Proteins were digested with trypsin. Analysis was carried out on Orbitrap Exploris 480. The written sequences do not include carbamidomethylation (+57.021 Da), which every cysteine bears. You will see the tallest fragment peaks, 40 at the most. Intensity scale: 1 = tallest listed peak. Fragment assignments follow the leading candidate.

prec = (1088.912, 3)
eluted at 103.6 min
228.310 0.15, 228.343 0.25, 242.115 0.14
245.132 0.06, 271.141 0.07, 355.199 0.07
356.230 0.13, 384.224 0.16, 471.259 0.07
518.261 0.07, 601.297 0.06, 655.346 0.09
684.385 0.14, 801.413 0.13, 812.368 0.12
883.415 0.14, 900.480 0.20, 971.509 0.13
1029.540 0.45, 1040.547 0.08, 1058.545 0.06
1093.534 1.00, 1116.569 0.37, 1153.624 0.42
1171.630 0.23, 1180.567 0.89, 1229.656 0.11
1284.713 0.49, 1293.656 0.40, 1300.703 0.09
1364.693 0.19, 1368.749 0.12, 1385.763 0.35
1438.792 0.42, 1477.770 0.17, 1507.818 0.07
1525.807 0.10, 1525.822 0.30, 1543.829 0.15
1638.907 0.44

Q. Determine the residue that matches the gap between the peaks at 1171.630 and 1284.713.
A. Delta = 113.083; match: leucine or isoleucine (L/I) (residue mass 113.084).

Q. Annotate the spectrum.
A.
- int(IM), 245.132
- b4, 271.141
- a5, 356.230
- b5, 384.224
- b6, 471.259
- y5, 518.261
- y6-CH4SO, 601.297
- b8-H2O, 655.346
- b10, 801.413
- y7, 812.368
- y8, 883.415
- b11, 900.480
- b12, 971.509
- y10-CH4SO, 1029.540
- b13-H2O, 1040.547
- b13, 1058.545
- y10, 1093.534
- y11-CH4SO, 1116.569
- b14-H2O, 1153.624
- b14, 1171.630
- y11, 1180.567
- y12-CH4SO, 1229.656
- b15, 1284.713
- y12, 1293.656
- y13, 1364.693
- b16, 1385.763
- b17-H2O, 1438.792
- y14, 1477.770
- b18-H2O, 1525.822
- b18, 1543.829
- b19-H2O, 1638.907

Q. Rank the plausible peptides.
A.
1) AAAGLSTTGAVASLITASIMLAISPLAFM(ox)NAADK [very high]

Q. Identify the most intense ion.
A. Ion y10 is the peak at m/z 1093.534: the last 10 residues (PLAFMNAADK), charge 1+.

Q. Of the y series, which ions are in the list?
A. y5, y7, y8, y10, y11, y12, y13 and y14.

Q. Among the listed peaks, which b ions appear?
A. b4, b5, b6, b10, b11, b12, b13, b14, b15, b16 and b18.